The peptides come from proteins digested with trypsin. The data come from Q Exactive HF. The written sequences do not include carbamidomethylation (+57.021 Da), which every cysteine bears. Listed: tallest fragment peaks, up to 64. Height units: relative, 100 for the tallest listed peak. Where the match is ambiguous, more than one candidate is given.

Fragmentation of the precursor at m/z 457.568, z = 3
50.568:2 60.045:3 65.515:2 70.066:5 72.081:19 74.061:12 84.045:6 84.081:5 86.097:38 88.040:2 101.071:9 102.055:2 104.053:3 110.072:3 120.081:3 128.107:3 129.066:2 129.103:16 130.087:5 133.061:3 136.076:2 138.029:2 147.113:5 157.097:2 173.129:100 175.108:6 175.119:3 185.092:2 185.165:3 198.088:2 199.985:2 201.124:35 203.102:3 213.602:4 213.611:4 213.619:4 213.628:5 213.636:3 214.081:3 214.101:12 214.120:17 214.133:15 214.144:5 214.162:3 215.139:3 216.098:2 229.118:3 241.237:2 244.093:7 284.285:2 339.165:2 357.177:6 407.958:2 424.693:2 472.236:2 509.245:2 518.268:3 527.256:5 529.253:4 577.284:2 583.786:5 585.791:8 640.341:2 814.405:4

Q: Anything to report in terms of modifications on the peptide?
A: None.

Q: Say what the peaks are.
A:
60.045,imm(S)
72.081,imm(V)
74.061,y1^2+
84.045,imm(E-H2O)
84.081,imm(K-NH3)
86.097,imm(L/I)
88.040,imm(D)
101.071,imm(Q)
102.055,imm(E)
110.072,imm(H)
129.103,y1-H2O
130.087,y1-NH3
147.113,y1
173.129,a2
198.088,int. QS-H2O
201.124,b2
216.098,int. QS
229.118,int. LD
244.093,int. DQ
357.177,int. LDQ
509.245,y4-H2O
527.256,y4
529.253,y9^2+
577.284,y10-NH3^2+
585.791,y10^2+
640.341,y5
814.405,y7

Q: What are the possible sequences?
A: TVLDQSSLENHK
P(correct): 99%
Could also be: none found

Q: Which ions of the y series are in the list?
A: y1, y4, y5, y7, y9 and y10.